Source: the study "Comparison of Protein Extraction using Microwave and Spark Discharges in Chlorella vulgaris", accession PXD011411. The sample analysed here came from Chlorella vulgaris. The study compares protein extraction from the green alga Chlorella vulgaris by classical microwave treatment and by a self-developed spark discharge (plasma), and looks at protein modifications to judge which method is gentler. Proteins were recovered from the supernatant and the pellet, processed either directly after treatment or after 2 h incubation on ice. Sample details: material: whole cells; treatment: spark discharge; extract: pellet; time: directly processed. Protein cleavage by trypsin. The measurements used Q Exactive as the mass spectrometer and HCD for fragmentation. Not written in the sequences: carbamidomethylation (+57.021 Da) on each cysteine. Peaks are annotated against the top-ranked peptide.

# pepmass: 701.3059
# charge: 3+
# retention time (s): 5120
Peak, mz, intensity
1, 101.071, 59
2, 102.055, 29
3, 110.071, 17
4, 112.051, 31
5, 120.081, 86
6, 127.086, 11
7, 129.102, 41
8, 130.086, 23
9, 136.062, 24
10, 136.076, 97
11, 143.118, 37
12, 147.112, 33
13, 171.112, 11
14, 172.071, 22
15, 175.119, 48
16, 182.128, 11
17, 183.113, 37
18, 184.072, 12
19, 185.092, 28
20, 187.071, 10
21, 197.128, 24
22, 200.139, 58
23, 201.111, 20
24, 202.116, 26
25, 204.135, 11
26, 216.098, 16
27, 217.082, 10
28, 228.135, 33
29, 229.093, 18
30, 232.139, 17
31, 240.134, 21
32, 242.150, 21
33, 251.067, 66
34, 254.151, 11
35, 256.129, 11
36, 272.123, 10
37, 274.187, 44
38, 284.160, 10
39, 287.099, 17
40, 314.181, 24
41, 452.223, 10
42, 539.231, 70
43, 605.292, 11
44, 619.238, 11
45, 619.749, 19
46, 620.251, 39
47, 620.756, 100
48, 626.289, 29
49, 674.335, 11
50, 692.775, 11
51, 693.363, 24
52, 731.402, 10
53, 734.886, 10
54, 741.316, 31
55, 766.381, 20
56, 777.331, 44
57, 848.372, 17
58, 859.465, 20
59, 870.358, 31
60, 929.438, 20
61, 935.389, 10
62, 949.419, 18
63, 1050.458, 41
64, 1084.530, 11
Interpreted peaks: 175.119 (y1 +R) | 452.223 (y3 +YN) | 626.289 (y5 +SS) | 741.316 (y6 +D) | 870.358 (y7 +E) | 172.071 (b3 +GGG) | 229.093 (b4 +G) | 228.135 (internal-GGI) | 101.071 (imm. Q) | 102.055 (imm. E) | 120.081 (imm. F) | 136.076 (imm. Y)
ID: GGGGIGFQLDNSEEDSSYNR - 0.90
Modifications: none
Formula: C86H128N26O36
Monoisotopic mass: 2100.8985 Da
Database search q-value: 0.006
Observed mass: 2100.896 Da
Stretches of unproven order: I5-E13, Y18-N19
Probably co-isolated: NGDIQM[Oxidation]M[Oxidation]IITTAGDESDVR (3+, m/z 699.99): 274.187 (y2) | 287.099 (b3) | 605.292 (y5) | 777.331 (y7) | 848.372 (y8) | 949.419 (y9)